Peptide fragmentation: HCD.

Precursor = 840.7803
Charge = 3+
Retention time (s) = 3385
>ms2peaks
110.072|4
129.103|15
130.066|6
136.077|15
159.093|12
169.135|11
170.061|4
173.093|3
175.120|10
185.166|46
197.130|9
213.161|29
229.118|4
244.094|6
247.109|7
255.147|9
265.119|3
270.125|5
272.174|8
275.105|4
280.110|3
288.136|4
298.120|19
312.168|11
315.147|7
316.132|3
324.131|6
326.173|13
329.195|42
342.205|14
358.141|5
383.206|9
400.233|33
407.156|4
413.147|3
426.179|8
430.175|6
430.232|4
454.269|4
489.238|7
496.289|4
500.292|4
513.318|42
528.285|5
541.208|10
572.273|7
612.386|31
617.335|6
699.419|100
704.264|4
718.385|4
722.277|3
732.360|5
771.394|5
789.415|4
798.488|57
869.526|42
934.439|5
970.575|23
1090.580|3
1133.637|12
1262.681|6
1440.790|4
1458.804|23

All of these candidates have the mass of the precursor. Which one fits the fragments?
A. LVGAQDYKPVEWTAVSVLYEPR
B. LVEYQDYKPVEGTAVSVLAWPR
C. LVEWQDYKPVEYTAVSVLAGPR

C, that is, LVEWQDYKPVEYTAVSVLAGPR.

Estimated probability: 0.99
Ions assigned:
175.120 → y1+
272.174 → y2+
329.195 → y3+
400.233 → y4+
513.318 → y5+
612.386 → y6+
699.419 → y7+
798.488 → y8+
869.526 → y9+
970.575 → y10+
1133.637 → y11+
1262.681 → y12+
1458.804 → y14+
213.161 → b2+
342.205 → b3+
528.285 → b4+
934.439 → b7+
255.147 → y2-NH3+
312.168 → y3-NH3+
383.206 → y4-NH3+
496.289 → y5-NH3+
1440.790 → y14-H2O+
185.166 → a2+
500.292 → a4+
169.135 → internal PV-CO
173.093 → internal TA
197.130 → internal PV
229.118 → internal VE
244.094 → internal QD
247.109 → internal YT-H2O
265.119 → internal YT
288.136 → internal EW-CO
298.120 → internal EW-H2O
315.147 → internal WQ
316.132 → internal EW
326.173 → internal PVE
407.156 → internal QDY
430.175 → internal WQD
454.269 → internal KPVE
489.238 → internal PVEY
136.077 → Imm-Y
159.093 → Imm-W